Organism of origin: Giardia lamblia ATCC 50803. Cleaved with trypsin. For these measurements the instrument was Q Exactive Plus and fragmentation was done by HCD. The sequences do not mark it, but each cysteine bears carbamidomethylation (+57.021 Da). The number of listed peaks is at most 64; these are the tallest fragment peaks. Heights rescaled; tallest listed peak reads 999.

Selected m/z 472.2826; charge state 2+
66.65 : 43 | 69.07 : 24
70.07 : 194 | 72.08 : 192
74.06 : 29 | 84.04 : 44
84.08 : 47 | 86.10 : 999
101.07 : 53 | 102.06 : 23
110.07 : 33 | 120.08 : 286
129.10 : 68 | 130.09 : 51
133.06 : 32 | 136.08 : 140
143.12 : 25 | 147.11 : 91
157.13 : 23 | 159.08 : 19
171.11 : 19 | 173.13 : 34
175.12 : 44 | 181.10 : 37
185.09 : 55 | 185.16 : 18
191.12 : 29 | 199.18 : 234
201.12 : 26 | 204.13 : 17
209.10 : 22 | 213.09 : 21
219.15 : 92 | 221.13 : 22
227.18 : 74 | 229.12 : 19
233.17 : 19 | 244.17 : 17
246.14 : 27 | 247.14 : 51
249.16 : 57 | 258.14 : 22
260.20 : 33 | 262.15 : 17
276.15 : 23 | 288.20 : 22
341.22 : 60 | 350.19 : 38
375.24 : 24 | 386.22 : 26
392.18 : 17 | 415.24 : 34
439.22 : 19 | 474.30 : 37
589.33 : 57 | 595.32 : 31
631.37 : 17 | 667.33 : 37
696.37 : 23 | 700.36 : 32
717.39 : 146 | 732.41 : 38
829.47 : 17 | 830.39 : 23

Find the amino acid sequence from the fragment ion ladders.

The precursor at m/z 472.2826, charge 2+, has a neutral mass of 942.551 Da.

y ions read from the C-terminal end; the starting point is water plus a proton (19.018):
y1 175.12: +156.10 = R
y2 262.15: +87.03 = S
y3 375.24: +113.09 = L/I
y4 474.30: +99.06 = V
y5 589.33: +115.03 = D
y6 717.39: +128.06 = Q
From the final y ion to the whole peptide (MH+): 226.17 = maybe L/I + L/I

Reading, N- to C-terminus: [gap 226.17]QDVLSR (unresolved stretches are given as masses). Read L as L or I.

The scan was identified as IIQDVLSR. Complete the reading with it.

226.17 Da is II, whose residues add up to 226.168.
The whole peptide comes to 942.550 Da, against 942.551 measured.

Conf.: near certain, 99%
Interpreted peaks:
- y1, 175.12
- y2, 262.15
- y3, 375.24
- y4, 474.30
- y5, 589.33
- y6, 717.39
- b2, 227.18
- y6-NH3, 700.36
- y6-H2O++, 350.19
- a2, 199.18
- internal-LS-CO, 173.13
- internal-LS, 201.12
- imm. V, 72.08
- imm. Q-NH3, 84.04
- imm. L/I, 86.10
- imm. Q, 101.07
Likely also present: IYDLYEK/2 at m/z 472.24, with y1 147.11, y2 276.15, b3 392.18, y3 439.22, y5 667.33, y6 830.39